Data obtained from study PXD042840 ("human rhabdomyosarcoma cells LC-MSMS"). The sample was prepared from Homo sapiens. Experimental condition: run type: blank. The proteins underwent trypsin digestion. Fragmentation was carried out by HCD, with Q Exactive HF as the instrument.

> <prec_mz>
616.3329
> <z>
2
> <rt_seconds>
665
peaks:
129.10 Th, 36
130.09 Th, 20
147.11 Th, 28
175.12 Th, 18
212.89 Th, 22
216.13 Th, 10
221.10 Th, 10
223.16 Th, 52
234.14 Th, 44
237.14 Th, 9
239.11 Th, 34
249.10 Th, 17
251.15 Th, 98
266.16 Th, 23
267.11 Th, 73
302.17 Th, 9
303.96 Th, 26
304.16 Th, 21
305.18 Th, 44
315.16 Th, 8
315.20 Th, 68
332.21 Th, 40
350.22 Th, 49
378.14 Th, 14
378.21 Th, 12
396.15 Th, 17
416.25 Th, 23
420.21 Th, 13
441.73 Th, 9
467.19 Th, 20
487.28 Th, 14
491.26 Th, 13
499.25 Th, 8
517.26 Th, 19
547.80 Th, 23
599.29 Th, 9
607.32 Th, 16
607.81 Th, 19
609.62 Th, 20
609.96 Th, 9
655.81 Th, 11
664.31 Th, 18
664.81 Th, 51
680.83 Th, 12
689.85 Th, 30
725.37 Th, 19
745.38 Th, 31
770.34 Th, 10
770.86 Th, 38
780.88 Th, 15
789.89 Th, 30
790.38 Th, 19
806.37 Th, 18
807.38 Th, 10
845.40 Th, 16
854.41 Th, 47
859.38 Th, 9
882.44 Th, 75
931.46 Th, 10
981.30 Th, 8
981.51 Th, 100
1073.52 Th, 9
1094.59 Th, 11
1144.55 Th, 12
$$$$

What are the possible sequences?
  HLVHKPSEER (prob. 99%)

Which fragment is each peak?
mz,ion
175.12,y(1)
223.16,a(2)
251.15,b(2)
304.16,y(2)
332.21,b(3)-H2O
350.22,b(3)
441.73,y(7)^2+
487.28,b(4)
491.26,y(8)^2+
547.80,y(9)^2+
599.29,y(5)-H2O
607.32,prec-H2O^2+
745.38,y(6)
882.44,y(7)
981.51,y(8)
1094.59,y(9)

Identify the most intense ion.
The ion observed at m/z 981.51 is y(8). It represents the last 8 residues (VHKPSEER), charge 1+.

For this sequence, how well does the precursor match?
Calc. m/z 616.3307, error +3.5 ppm.